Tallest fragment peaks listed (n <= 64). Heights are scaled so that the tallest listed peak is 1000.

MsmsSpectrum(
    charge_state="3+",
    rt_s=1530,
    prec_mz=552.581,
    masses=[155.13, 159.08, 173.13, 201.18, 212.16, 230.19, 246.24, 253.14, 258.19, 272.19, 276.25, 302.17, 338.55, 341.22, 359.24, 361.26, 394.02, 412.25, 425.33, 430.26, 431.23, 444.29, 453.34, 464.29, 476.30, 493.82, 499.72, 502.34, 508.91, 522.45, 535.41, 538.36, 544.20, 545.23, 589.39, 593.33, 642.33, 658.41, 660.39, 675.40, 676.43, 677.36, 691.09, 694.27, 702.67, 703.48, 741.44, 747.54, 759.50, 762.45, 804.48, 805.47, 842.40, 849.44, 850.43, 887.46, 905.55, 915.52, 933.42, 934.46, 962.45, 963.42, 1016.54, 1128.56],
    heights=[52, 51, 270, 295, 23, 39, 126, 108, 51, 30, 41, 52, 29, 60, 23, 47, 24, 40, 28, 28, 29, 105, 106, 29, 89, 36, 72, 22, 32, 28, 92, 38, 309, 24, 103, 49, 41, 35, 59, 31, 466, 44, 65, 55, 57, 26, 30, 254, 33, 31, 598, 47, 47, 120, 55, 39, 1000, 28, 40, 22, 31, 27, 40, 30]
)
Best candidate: HDPNETISSHFDEK (prob. 99%)
Chemical formula: C70H102N20O27
Calculated mass: 1654.7223 Da
Explained intensity: 19%
Bonds covered: 9 of 13
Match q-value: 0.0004
Stretches of unproven order: H1-D2, P3-N4, F11-D12, E13-K14
Peak labels: 276.25 (y2+) | 538.36 (y4+) | 675.40 (y5+) | 762.45 (y6+) | 849.44 (y7+) | 425.33 (y7++) | 962.45 (y8+) | 253.14 (b2+) | 464.29 (b4+) | 593.33 (b5+) | 694.27 (b6+) | 258.19 (y2-H2O+) | 676.43 (b6-H2O+) | 850.43 (y7+ M+1)

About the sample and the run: The peptides result from digestion with trypsin. Setup: Orbitrap Fusion Lumos, HCD. Low-resolution MS/MS; allow 0.5 m/z on fragment masses.